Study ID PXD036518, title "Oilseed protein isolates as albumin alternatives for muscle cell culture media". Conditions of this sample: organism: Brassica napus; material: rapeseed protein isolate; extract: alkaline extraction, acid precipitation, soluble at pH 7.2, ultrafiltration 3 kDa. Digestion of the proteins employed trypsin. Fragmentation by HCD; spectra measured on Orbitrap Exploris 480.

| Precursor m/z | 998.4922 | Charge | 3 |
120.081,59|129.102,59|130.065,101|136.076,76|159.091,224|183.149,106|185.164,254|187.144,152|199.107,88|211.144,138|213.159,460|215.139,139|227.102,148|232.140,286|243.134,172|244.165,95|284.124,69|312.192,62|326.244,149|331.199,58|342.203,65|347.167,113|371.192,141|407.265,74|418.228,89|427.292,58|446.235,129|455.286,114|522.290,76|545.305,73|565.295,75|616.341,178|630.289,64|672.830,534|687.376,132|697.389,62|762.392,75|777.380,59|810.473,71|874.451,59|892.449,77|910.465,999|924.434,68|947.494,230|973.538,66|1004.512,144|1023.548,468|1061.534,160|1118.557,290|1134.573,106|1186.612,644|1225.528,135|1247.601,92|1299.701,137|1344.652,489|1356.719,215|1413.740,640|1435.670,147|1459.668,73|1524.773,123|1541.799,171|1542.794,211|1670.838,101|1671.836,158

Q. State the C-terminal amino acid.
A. Arginine (R).

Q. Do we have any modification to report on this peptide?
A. No reportable modification.

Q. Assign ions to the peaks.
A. 232.140 (y2+ +GR), 347.167 (y3+ +D), 446.235 (y4+ +V), 545.305 (y5+ +V), 616.341 (y6+ +A), 687.376 (y7+ +A), 947.494 (y9+ +PY), 1004.512 (y10+ +G), 1061.534 (y11+ +G), 1118.557 (y12+ +G), 1247.601 (y13+ +E), 1344.652 (y14+ +P), 672.830 (y14++), 1459.668 (y15+ +D), 215.139 (b2+ +TI), 312.192 (b3+ +P), 407.265 (b4-H2O+), 187.144 (a2+), 284.124 (int. GPE), 371.192 (int. VVDG), 522.290 (int. PLPVD), 136.076 (immonium Y), 159.091 (immonium W)

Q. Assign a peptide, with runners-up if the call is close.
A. TIPLPVDGPESIEWDPEGGGPYAAVVDGR (99%)

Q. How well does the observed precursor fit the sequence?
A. Calculation gives m/z 998.4891, hence an error of +3.1 ppm.

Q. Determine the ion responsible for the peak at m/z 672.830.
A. Ion y14++ is the peak at m/z 672.830: the last 14 residues (PEGGGPYAAVVDGR), charge 2+.

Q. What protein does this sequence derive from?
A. BnaCnng26110D protein (BnaCnng26110D, A0A078IVN3, Brassica napus), residues 46 to 74.